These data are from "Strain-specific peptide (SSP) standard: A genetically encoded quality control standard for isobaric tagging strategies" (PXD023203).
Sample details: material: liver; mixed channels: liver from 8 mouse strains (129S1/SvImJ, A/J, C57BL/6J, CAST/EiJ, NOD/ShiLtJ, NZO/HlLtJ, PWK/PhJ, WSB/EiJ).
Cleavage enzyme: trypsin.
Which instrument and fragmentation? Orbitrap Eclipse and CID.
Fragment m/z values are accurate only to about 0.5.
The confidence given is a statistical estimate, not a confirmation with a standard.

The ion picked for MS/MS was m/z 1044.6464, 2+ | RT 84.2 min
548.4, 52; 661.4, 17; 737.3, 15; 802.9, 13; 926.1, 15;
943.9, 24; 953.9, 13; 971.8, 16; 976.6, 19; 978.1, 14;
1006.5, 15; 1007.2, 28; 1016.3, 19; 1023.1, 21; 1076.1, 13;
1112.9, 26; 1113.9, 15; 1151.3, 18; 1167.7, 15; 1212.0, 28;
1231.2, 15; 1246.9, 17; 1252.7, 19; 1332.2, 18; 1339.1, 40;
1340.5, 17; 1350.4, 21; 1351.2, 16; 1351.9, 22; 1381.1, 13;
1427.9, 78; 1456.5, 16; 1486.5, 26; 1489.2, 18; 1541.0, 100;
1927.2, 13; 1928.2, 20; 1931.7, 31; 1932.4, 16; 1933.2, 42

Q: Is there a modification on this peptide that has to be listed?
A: Yes, the peptide is modified: a TMTpro tag on the N-terminus, a TMTpro tag on K1 and a TMTpro tag on K10.

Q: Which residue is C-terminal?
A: K = lysine.

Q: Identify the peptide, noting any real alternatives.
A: [TMTpro]-K[TMTpro]VEFVSELPK[TMTpro]
Reliability: high, 99%

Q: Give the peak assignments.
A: 548.4 -> y2+ +PK[TMTpro] | 661.4 -> y3+ +L | 976.6 -> y6+ +VSE | 1252.7 -> y8+ +EF | 1351.9 -> y9+ +V | 737.3 -> b1+ +[TMTpro]-K[TMTpro] | 1112.9 -> b4+ +VEF | 1212.0 -> b5+ +V | 1427.9 -> b7+ +SE | 1541.0 -> b8+ +L | 1113.9 -> b4+ M+1

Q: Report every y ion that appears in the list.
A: y2, y3, y6, y8 and y9.

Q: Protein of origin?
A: Acyl-coenzyme A synthetase ACSM1, mitochondrial (Acsm1, Q91VA0), residues 545 to 554.

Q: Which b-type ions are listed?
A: b1, b4, b5, b7 and b8.